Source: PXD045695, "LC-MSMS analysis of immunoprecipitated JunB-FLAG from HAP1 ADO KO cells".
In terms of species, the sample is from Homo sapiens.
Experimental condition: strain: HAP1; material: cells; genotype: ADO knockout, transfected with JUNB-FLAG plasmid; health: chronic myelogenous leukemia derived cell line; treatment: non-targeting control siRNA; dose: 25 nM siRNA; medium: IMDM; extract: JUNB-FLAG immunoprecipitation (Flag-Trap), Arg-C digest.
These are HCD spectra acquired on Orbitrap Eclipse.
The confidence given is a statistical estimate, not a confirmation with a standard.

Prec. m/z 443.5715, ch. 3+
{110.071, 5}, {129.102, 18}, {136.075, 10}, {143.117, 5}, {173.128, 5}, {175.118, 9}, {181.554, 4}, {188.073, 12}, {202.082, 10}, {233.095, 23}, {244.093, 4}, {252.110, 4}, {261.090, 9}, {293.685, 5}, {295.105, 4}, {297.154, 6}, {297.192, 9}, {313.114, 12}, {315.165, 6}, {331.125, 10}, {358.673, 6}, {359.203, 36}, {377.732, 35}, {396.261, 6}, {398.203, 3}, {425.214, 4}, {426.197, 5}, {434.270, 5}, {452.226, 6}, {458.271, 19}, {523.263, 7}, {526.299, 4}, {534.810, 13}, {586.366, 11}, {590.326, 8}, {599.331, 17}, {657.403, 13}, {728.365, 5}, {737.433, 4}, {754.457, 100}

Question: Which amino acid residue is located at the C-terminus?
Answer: R (arginine).

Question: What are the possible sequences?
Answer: MENSLPAKVPSR
Estimated probability: 99%

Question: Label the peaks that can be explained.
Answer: 175.118 (y1) | 202.082 (int. NS) | 233.095 (a2) | 244.093 (int. EN) | 261.090 (b2) | 293.685 (y5^2+) | 297.154 (int. NSL-H2O) | 297.192 (int. PAK) | 313.114 (int. ENS-H2O) | 315.165 (int. NSL) | 331.125 (int. ENS) | 359.203 (y3) | 377.732 (y7^2+) | 396.261 (int. PAKV) | 434.270 (y8^2+) | 458.271 (y4) | 526.299 (y10-NH3^2+) | 534.810 (y10^2+) | 586.366 (y5) | 590.326 (y11-H2O^2+) | 599.331 (y11^2+) | 657.403 (y6) | 737.433 (y7-NH3) | 754.457 (y7)